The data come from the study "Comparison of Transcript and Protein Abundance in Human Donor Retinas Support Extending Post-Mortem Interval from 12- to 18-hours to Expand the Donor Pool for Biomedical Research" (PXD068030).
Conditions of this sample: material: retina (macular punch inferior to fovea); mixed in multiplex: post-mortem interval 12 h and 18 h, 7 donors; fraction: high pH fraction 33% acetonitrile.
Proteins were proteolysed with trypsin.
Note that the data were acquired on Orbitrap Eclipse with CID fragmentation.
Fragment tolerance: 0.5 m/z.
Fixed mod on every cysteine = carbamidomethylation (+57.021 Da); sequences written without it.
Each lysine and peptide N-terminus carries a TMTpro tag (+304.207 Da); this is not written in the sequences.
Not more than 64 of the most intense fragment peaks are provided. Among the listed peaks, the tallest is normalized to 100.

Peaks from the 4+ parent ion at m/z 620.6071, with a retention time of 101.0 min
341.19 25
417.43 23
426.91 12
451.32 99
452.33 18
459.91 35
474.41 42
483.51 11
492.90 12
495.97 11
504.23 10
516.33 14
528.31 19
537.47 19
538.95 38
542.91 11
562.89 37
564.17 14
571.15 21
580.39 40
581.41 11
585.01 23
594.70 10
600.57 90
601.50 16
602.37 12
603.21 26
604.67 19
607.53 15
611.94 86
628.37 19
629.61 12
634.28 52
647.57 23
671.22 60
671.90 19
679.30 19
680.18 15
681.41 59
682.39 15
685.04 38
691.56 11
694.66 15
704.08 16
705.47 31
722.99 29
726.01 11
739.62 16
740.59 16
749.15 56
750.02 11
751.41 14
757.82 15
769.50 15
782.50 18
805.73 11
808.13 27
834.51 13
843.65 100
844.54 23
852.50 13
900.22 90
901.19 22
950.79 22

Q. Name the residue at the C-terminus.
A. Lysine, K.

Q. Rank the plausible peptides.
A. VEFATLQEALAHALTEK, 99%

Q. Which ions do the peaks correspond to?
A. 451.32 y1, 452.33 y1 13C, 580.39 y2, 581.41 y2 13C, 611.94 b8++, 647.57 b9++, 681.41 y3, 682.39 y3 13C, 704.08 b10++, 739.62 b11++, 751.41 b4, 808.13 b12++, 834.51 b5-H2O or b13-H2O++, 843.65 b13++, 852.50 b5, 900.22 b14++, 950.79 b15++